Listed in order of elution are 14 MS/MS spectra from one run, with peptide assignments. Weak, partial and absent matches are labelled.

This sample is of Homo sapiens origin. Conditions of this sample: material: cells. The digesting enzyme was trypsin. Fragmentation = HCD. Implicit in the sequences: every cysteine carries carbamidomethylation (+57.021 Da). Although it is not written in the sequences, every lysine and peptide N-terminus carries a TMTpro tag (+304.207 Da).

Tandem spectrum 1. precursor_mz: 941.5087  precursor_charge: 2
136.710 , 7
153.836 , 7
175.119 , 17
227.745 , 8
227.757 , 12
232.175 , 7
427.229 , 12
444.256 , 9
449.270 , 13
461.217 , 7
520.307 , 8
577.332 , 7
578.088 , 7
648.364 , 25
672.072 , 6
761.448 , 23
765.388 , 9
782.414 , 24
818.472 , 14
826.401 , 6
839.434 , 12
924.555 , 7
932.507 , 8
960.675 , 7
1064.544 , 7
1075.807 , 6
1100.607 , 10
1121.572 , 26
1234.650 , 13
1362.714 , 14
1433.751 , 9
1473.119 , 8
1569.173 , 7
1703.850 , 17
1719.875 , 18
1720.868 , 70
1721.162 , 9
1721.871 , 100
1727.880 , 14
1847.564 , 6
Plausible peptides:
1. GSAGALGPQGPP(ox)GAP(ox)GVR	leaning, 70%
2. none of these	doubtful, 30%
Ion assignments:
| m/z | ion |
|---|---|
| 175.119 | y1 |
| 427.229 | y4-NH3 |
| 444.256 | y4 |
| 449.270 | b2 |
| 520.307 | b3 |
| 577.332 | b4 |
| 648.364 | b5 |
| 761.448 | b6 |
| 765.388 | y8-NH3 |
| 782.414 | y8 |
| 818.472 | b7 |
| 839.434 | y9 |
| 932.507 | prec-H2O++ |
| 1064.544 | y11 |
| 1100.607 | b10 |
| 1121.572 | y12 |
| 1234.650 | y13 |
| 1362.714 | y15 |
| 1433.751 | y16 |

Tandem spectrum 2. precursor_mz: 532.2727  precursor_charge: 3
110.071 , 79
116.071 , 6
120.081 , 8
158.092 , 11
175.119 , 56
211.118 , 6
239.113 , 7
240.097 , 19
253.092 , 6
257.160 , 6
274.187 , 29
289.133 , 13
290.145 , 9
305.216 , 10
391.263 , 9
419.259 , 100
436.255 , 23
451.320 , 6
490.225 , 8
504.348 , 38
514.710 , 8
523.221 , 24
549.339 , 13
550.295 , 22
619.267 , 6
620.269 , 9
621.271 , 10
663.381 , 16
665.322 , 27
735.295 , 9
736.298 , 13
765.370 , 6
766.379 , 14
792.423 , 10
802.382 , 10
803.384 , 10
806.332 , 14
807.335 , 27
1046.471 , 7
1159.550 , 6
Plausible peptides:
1. MLNEHDFEVR as its M+1 isotope	confident, 99%
Elemental formula: C63[13C]7H109N17[15N]2O21S; Calculated monoisotopic mass: 1592.7942 Da; Source protein: Breast cancer type 1 susceptibility protein (BRCA1, P38398); Order taken from the database: F7-E8
Ion assignments:
| m/z | ion |
|---|---|
| 110.071 | imm H |
| 120.081 | imm F |
| 158.092 | y1-NH3 |
| 175.119 | y1 |
| 253.092 | internal-HD |
| 257.160 | y2-NH3 |
| 274.187 | y2 |
| 305.216 | cleaved tag |
| 436.255 | b1 |
| 549.339 | b2 |
| 550.295 | y4 |
| 663.381 | b3 |
| 665.322 | y5 |
| 792.423 | b4 |
| 802.382 | y6 |
| 803.384 | y6 13C |

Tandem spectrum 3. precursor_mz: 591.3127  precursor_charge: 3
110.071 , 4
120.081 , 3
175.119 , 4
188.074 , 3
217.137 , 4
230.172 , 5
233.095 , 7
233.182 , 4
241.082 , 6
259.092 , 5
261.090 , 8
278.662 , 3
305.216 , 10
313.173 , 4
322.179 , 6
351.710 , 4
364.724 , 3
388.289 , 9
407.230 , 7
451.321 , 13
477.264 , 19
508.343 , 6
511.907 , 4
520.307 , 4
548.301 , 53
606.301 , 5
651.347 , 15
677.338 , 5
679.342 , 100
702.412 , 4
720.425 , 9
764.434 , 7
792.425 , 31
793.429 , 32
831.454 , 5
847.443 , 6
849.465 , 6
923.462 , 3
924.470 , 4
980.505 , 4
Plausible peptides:
1. GDAMIMEET(-h2o)GK	leaning, 65%
2. GDAMIMEE(-h2o)TGK	doubtful, 25%
The fragments leave the site open.
Source protein: Proliferation-associated protein 2G4 (PA2G4, Q9UQ80)
Ion assignments, taking the likeliest candidate:
| m/z | ion |
|---|---|
| 233.095 | internal-ME-CO |
| 241.082 | internal-EE-H2O |
| 259.092 | internal-EE |
| 261.090 | internal-ME |
| 305.216 | cleaved tag |
| 351.710 | y4-H2O++ |
| 451.321 | y1 |
| 477.264 | b2 |
| 508.343 | y2 |
| 520.307 | a3 |
| 548.301 | b3 |
| 651.347 | a4 |
| 679.342 | b4 |
| 702.412 | y4-H2O |
| 720.425 | y4 |
| 764.434 | a5 |
| 792.425 | b5 |
| 793.429 | b5 13C |
| 831.454 | y5-H2O |
| 849.465 | y5 |
| 923.462 | b6 |
| 980.505 | y6 |

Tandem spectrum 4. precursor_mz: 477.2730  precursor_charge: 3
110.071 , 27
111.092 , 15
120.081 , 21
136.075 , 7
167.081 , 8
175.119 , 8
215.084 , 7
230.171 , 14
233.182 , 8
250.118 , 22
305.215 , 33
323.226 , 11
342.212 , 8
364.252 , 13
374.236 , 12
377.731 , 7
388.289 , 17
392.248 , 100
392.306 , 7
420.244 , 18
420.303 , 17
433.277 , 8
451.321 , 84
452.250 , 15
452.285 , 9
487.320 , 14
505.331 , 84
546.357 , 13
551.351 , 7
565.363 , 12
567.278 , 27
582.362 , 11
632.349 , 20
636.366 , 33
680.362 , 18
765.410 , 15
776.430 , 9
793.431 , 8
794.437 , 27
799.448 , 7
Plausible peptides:
1. SLMET(-h2o)MK	fairly confident, 85%
2. none of these	doubtful, 15%
Elemental formula: C50[13C]14H110N10[15N]4O17S2; Calculated monoisotopic mass: 1428.7966 Da; Order taken from the database: none
Ion assignments:
| m/z | ion |
|---|---|
| 215.084 | internal-T(-h2o)M |
| 305.215 | cleaved tag |
| 364.252 | a1 |
| 392.248 | b1 |
| 451.321 | y1 |
| 487.320 | b2-H2O |
| 505.331 | b2 |
| 582.362 | y2 |
| 636.366 | b3 |
| 765.410 | b4 |
| 776.430 | y4-H2O |
| 794.437 | y4 |

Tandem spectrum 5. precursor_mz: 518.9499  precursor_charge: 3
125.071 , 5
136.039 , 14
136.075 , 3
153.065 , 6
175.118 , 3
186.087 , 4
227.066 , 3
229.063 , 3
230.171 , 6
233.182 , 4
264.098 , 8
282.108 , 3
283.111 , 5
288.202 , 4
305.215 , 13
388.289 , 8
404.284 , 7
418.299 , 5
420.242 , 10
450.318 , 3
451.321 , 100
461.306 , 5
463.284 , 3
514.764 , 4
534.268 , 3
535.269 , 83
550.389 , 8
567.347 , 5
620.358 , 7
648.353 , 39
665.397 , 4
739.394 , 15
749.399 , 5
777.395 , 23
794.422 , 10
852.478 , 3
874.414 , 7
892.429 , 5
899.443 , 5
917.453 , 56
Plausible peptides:
1. DDIEN(-nh3)MVK	leaning, 75%
2. none of these	doubtful, 25%
Ion assignments:
| m/z | ion |
|---|---|
| 227.066 | internal-EN(-nh3) |
| 229.063 | internal-N(-nh3)M |
| 305.215 | cleaved tag |
| 420.242 | b1 |
| 451.321 | y1 |
| 535.269 | b2 |
| 550.389 | y2 |
| 620.358 | a3 |
| 648.353 | b3 |
| 749.399 | a4 |
| 777.395 | b4 |
| 874.414 | b5 |

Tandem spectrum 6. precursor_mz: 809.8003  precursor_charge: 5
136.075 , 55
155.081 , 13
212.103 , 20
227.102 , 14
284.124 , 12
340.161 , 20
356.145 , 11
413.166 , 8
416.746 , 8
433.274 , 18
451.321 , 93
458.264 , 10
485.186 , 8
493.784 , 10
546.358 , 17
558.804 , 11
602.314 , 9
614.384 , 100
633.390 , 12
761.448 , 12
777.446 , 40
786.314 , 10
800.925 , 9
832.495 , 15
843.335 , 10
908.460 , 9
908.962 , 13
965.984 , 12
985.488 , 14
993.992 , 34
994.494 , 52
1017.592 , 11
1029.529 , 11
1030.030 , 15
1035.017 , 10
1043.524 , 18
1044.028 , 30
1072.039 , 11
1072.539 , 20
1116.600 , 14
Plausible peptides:
1. QLSQATAAATNHTTDNGVGPEEESVDPNQYYK as its M+1 isotope	leaning, 80%
2. QLSQATAAATNHTTDN(deam)GVGPEEESVDPNQYYK	doubtful, 5%
3. none of these	doubtful, 15%
Either deamidation, or the instrument picked a heavier isotope.
Source protein: Lysine--tRNA ligase (KARS1, Q15046)
Ion assignments, taking the likeliest candidate:
| m/z | ion |
|---|---|
| 136.075 | imm Y |
| 155.081 | internal-GP |
| 212.103 | internal-PN |
| 227.102 | internal-PE |
| 284.124 | internal-GPE |
| 340.161 | internal-HTT |
| 356.145 | internal-PEE |
| 413.166 | internal-GPEE |
| 433.274 | b1 |
| 451.321 | y1 |
| 485.186 | internal-PEEE |
| 546.358 | b2 |
| 558.804 | y6++ |
| 614.384 | y2 |
| 633.390 | b3 |
| 761.448 | b4 |
| 777.446 | y3 |
| 908.460 | b15++ |
| 908.962 | b15++ 13C |
| 985.488 | b17-NH3++ |
| 993.992 | b17++ |
| 994.494 | b17++ 13C |
| 1035.017 | b18-NH3++ |
| 1043.524 | b18++ |
| 1044.028 | b18++ 13C |
| 1072.039 | b19++ |
| 1072.539 | b19++ 13C |
| 1116.600 | y6 |

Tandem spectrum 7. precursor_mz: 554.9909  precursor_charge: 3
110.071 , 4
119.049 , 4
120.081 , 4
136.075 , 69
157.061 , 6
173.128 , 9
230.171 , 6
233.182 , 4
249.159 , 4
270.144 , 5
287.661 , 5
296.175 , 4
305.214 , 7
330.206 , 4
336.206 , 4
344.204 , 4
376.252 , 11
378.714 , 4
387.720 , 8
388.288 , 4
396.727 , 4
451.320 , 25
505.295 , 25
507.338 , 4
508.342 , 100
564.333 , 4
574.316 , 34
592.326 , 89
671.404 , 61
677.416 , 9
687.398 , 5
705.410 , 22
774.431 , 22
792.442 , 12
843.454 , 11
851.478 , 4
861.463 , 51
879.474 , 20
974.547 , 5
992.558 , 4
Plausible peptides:
1. AESISSLYGK	confident, 99%
Elemental formula: C62[13C]14H125N13[15N]4O23; Calculated monoisotopic mass: 1661.9485 Da; Source protein: Ribosomal protein S6 kinase delta-1 (RPS6KC1, Q96S38); Order taken from the database: none
Ion assignments:
| m/z | ion |
|---|---|
| 136.075 | imm Y |
| 305.214 | cleaved tag |
| 336.206 | y3++ |
| 376.252 | b1 |
| 451.320 | y1 |
| 505.295 | b2 |
| 508.342 | y2 |
| 564.333 | a3 |
| 574.316 | b3-H2O |
| 592.326 | b3 |
| 671.404 | y3 |
| 677.416 | a4 |
| 687.398 | b4-H2O |
| 705.410 | b4 |
| 774.431 | b5-H2O |
| 792.442 | b5 |
| 851.478 | a6 |
| 861.463 | b6-H2O |
| 879.474 | b6 |
| 974.547 | b7-H2O |
| 992.558 | b7 |

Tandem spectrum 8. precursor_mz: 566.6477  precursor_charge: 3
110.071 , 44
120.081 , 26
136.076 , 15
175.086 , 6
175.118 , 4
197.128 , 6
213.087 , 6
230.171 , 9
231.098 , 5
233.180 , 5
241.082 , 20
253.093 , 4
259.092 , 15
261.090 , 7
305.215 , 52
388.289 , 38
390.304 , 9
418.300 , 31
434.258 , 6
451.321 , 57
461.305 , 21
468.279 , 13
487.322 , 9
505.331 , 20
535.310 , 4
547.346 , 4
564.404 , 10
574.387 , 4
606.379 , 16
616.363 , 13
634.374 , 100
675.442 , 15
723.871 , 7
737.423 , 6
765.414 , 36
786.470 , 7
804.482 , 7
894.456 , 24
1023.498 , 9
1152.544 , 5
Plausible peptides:
1. ISEMEEE(-h2o)LK	fairly confident, 90%
Elemental formula: C62[13C]14H126N12[15N]4O24S; Calculated monoisotopic mass: 1696.9203 Da; Source protein: Protein phosphatase 1 regulatory subunit 12A (PPP1R12A, O14974); Order taken from the database: none
Ion assignments:
| m/z | ion |
|---|---|
| 213.087 | internal-EE(-h2o)-CO |
| 231.098 | internal-EE-CO |
| 241.082 | internal-EE(-h2o) |
| 259.092 | internal-EE |
| 261.090 | internal-EM |
| 305.215 | cleaved tag |
| 390.304 | a1 |
| 418.300 | b1 |
| 451.321 | y1 |
| 487.322 | b2-H2O |
| 505.331 | b2 |
| 564.404 | y2 |
| 606.379 | a3 |
| 616.363 | b3-H2O |
| 634.374 | b3 |
| 675.442 | y3 |
| 737.423 | a4 |
| 765.414 | b4 |
| 786.470 | y4-H2O |
| 804.482 | y4 |
| 894.456 | b5 |
| 1023.498 | b6 |

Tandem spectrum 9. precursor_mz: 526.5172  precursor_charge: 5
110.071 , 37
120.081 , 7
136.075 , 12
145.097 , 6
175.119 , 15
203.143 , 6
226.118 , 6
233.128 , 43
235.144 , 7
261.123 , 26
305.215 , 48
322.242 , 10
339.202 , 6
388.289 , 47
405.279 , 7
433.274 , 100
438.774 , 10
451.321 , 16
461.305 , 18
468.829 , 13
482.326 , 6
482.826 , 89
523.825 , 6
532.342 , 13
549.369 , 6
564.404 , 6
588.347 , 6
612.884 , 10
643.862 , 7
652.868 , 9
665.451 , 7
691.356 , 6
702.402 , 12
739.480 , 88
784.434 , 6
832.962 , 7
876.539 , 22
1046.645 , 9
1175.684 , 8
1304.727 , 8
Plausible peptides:
1. QVKPYVEEGLHPQIIIR as its M+1 isotope	confident, 99%
Elemental formula: C109[13C]14H201N27[15N]4O31; Calculated monoisotopic mass: 2626.5456 Da; Source protein: T-complex protein 1 subunit eta (CCT7, Q99832); Order taken from the database: P4-Y5, G9-L10, P12-I16
Ion assignments:
| m/z | ion |
|---|---|
| 110.071 | imm H |
| 136.075 | imm Y |
| 175.119 | y1 |
| 226.118 | internal-PQ |
| 233.128 | internal-PY-CO |
| 261.123 | internal-PY |
| 305.215 | cleaved tag |
| 339.202 | internal-PQI |
| 405.279 | a1 |
| 433.274 | b1 |
| 438.774 | y7++ |
| 482.826 | b3++ |
| 523.825 | y9++ |
| 532.342 | b2 |
| 588.347 | y10++ |
| 612.884 | b5++ |
| 643.862 | y11-H2O++ |
| 652.868 | y11++ |
| 702.402 | y12++ |
| 739.480 | y6 |
| 876.539 | y7 |
| 1046.645 | y9 |
| 1175.684 | y10 |
| 1304.727 | y11 |

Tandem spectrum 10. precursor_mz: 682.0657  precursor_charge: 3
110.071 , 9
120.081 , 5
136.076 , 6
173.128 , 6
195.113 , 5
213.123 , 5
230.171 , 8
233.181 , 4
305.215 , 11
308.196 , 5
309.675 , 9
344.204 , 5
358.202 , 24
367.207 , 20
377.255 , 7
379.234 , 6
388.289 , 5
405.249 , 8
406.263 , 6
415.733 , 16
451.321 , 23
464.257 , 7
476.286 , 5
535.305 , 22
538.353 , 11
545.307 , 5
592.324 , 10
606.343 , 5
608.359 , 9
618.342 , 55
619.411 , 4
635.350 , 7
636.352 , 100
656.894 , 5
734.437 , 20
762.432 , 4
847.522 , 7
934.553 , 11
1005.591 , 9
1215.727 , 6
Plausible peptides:
1. TETPPPLAS(-h2o)LNVSK	doubtful, 35%
2. none of these	leaning, 65%
Ion assignments:
| m/z | ion |
|---|---|
| 195.113 | internal-PP |
| 305.215 | cleaved tag |
| 308.196 | internal-PPL |
| 379.234 | internal-PPLA |
| 405.249 | internal-PPPL |
| 406.263 | b1 |
| 451.321 | y1 |
| 476.286 | internal-PPPLA |
| 535.305 | b2 |
| 538.353 | y2 |
| 545.307 | internal-PPPLAS(-h2o) |
| 608.359 | a3 |
| 618.342 | b3-H2O |
| 619.411 | y3-H2O |
| 636.352 | b3 |
| 734.437 | y4-NH3 |
| 847.522 | y5-NH3 |

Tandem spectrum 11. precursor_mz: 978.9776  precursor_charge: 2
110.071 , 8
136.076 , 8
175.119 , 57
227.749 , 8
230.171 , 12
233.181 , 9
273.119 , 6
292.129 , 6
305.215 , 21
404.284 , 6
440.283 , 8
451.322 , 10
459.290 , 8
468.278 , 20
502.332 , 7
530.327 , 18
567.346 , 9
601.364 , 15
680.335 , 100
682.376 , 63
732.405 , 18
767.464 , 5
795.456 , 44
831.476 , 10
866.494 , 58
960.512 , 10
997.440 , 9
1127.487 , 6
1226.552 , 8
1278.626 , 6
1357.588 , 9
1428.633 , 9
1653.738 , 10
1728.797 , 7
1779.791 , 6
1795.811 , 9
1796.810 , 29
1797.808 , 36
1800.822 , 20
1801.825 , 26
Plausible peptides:
1. PGAAMVEMADGYAVDR	confident, 99%
Elemental formula: C77[13C]7H134N20[15N]2O27S2; Calculated monoisotopic mass: 1955.9406 Da; Source protein: Heterogeneous nuclear ribonucleoprotein L (HNRNPL, P14866); Order taken from the database: P1-G2, M8-D10, G11-D15
Ion assignments:
| m/z | ion |
|---|---|
| 136.076 | imm Y |
| 175.119 | y1 |
| 273.119 | y2-NH3 |
| 292.129 | internal-GYA |
| 305.215 | cleaved tag |
| 459.290 | b2 |
| 502.332 | a3 |
| 530.327 | b3 |
| 601.364 | b4 |
| 680.335 | y6 |
| 732.405 | b5 |
| 831.476 | b6 |
| 960.512 | b7 |
| 997.440 | y9 |

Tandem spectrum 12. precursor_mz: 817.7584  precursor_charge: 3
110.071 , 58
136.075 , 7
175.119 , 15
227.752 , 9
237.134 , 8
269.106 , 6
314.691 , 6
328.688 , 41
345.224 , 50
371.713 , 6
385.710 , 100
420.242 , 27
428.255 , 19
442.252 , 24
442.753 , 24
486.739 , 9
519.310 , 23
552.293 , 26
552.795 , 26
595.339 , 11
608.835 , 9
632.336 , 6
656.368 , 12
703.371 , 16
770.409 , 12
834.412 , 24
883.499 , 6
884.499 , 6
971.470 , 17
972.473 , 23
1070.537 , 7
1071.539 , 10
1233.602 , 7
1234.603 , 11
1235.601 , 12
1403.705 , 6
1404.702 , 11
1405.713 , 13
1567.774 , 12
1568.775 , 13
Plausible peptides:
1. DVHNIYGLYVHMATADGLR as its M+2 isotope	confident, 99%
Elemental formula: C103[13C]7H170N28[15N]2O31S; Calculated monoisotopic mass: 2448.2545 Da; Source protein: Neutral alpha-glucosidase AB (GANAB, Q14697); Order taken from the database: T14-D16, G17-L18
Ion assignments:
| m/z | ion |
|---|---|
| 110.071 | imm H |
| 136.075 | imm Y |
| 175.119 | y1 |
| 237.134 | internal-VH |
| 269.106 | internal-HM |
| 328.688 | b3++ |
| 345.224 | y3 |
| 385.710 | b4++ |
| 420.242 | b1 |
| 442.252 | b5++ |
| 442.753 | b5++ 13C |
| 519.310 | b2 |
| 552.293 | b7++ |
| 552.795 | b7++ 13C |
| 608.835 | b8++ |
| 632.336 | y6 |
| 656.368 | b3 |
| 703.371 | y7 |
| 770.409 | b4 |
| 834.412 | y8 |
| 883.499 | b5 |
| 884.499 | b5 13C |
| 971.470 | y9 |
| 972.473 | y9 13C |
| 1070.537 | y10 |
| 1071.539 | y10 13C |
| 1233.602 | y11 |
| 1234.603 | y11 13C |
| 1235.601 | y11 13C2 |
| 1403.705 | y13 |
| 1404.702 | y13 13C |
| 1405.713 | y13 13C2 |

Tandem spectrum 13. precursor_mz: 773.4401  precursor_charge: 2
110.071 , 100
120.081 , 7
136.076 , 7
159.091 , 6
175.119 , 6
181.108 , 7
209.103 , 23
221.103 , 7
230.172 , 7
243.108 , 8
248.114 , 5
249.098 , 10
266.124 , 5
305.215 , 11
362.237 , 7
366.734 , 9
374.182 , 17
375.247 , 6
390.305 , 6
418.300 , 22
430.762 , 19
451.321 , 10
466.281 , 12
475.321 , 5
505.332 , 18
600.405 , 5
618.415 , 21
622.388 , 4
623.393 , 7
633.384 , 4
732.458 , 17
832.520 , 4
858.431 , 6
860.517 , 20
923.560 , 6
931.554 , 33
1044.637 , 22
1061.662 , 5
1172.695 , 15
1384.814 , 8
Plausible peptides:
1. ISINQALQHAF	confident, 99%
Elemental formula: C64[13C]7H113N17[15N]2O19; Calculated monoisotopic mass: 1544.8636 Da; Source protein: Serine/threonine-protein kinase PRP4 homolog (PRP4K, Q13523); Peptide ends: one end was not made by the enzyme; Order taken from the database: H9-F11
Ion assignments:
| m/z | ion |
|---|---|
| 110.071 | imm H |
| 120.081 | imm F |
| 181.108 | internal-HA-CO |
| 209.103 | internal-HA |
| 243.108 | internal-NQ |
| 266.124 | internal-QH |
| 305.215 | cleaved tag |
| 374.182 | y3 |
| 390.305 | a1 |
| 418.300 | b1 |
| 505.332 | b2 |
| 600.405 | b3-H2O |
| 618.415 | b3 |
| 732.458 | b4 |
| 832.520 | a5 |
| 860.517 | b5 |
| 931.554 | b6 |
| 1044.637 | b7 |
| 1172.695 | b8 |

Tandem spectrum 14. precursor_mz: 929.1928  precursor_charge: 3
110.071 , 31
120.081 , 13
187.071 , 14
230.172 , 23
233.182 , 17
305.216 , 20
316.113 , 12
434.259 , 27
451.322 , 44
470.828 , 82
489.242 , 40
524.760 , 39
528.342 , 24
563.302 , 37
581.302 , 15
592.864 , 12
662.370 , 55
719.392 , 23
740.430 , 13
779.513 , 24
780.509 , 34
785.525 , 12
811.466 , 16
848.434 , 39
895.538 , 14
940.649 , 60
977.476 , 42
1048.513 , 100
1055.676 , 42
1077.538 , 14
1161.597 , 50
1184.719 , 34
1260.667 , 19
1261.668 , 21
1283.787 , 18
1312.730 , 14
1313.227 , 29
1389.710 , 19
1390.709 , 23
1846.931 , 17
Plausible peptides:
1. EEVGEEAIVELVEN(deam)GKK	confident, 99%
Elemental formula: C104[13C]21H208N22[15N]6O41; Calculated monoisotopic mass: 2784.5578 Da; Source protein: Myosin-9 (MYH9, P35579); Order taken from the database: G15-K16
Ion assignments:
| m/z | ion |
|---|---|
| 187.071 | internal-GE |
| 305.216 | cleaved tag |
| 316.113 | internal-GEE |
| 434.259 | b1 |
| 451.322 | y1 |
| 470.828 | y3++ |
| 528.342 | y4++ |
| 563.302 | b2 |
| 592.864 | y5++ |
| 662.370 | b3 |
| 719.392 | b4 |
| 848.434 | b5 |
| 940.649 | y3 |
| 977.476 | b6 |
| 1048.513 | b7 |
| 1055.676 | y4 |
| 1161.597 | b8 |
| 1184.719 | y5 |
| 1260.667 | b9 |
| 1261.668 | b9 13C |
| 1283.787 | y6 |
| 1389.710 | b10 |
| 1390.709 | b10 13C |